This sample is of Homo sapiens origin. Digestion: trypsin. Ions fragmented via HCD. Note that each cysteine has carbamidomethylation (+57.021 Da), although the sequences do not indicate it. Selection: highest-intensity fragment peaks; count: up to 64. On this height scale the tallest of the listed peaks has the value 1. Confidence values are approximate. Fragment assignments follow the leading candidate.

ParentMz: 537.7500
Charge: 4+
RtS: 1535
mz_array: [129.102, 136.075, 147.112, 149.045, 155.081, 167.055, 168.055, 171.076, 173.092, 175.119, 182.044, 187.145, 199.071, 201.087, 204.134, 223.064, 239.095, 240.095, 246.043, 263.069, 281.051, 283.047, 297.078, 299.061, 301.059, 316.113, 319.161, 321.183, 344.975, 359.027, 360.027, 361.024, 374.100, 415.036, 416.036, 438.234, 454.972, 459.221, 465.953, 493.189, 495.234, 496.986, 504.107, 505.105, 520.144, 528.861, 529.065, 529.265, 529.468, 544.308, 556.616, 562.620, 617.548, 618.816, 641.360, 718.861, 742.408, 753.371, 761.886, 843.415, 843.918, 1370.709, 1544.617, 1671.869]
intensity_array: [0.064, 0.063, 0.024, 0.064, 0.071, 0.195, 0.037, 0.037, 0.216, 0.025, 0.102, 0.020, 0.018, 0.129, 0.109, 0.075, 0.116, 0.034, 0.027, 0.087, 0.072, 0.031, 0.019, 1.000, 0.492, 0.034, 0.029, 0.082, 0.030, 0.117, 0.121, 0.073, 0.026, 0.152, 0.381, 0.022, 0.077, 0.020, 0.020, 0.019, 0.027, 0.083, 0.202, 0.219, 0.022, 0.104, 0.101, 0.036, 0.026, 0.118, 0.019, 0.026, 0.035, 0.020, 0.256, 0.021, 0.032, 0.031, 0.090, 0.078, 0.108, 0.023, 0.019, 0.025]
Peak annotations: {"y1-H2O": 129.10, "imm Y": 136.08, "y1": 147.11, "a2": 173.09, "b2": 201.09, "y2": 204.13, "b3": 316.11, "y3": 319.16, "y6^2": 321.18, "PPKD internal": 438.23, "y5": 544.31, "y12^2": 618.82, "y6": 641.36, "y7": 742.41, "y15-NH3^2": 753.37, "y15^2": 761.89, "y16^2": 843.42, "y16^2 isotope": 843.92}
Match: AEDM(+15.99)YSAQSHQAATPPKDGK
Reliability: 90%
Modified residues: oxidation on M4
Molecular formula: C89H138N26O34S
Calculated mass: 2146.9589 Da
Precursor mass error: +5.6 ppm
Matched intensity: 25%
From protein: G-protein coupled receptor family C group 5 member C (GPRC5C, Q9NQ84)
Position in protein: 410-429
Residues whose order the peaks leave open: A1-E2, S6-Q8, S9-A13, P16-K17